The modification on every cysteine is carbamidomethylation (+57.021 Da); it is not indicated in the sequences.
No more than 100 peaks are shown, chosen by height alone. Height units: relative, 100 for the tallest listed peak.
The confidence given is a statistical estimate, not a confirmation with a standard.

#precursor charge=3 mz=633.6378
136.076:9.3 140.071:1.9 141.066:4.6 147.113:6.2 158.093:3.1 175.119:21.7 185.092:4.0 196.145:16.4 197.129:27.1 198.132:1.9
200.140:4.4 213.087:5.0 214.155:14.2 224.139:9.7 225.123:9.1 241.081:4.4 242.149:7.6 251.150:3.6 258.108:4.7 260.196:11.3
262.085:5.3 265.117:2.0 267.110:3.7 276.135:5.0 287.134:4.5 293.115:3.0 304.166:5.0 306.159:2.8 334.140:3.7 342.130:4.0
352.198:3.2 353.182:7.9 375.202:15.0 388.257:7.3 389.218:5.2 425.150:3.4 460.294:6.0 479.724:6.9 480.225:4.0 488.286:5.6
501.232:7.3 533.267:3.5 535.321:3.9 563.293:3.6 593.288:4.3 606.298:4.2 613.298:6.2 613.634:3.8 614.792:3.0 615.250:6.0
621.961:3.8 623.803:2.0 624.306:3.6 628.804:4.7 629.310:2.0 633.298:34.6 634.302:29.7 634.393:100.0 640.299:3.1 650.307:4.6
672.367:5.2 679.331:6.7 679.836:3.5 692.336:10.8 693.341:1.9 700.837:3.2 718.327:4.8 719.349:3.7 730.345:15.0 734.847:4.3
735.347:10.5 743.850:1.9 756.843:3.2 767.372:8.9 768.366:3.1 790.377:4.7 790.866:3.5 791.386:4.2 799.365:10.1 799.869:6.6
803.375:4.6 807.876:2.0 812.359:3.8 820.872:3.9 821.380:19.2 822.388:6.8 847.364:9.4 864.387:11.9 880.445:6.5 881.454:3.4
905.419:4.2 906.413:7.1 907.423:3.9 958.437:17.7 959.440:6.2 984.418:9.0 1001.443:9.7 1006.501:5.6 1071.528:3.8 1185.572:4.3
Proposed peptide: not identified
Neutral mass: 1897.892 Da

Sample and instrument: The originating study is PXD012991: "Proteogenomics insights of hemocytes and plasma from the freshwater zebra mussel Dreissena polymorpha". The origin of the sample is Dreissena polymorpha. Proteolytic enzyme: trypsin. Instrument of acquisition: Q Exactive.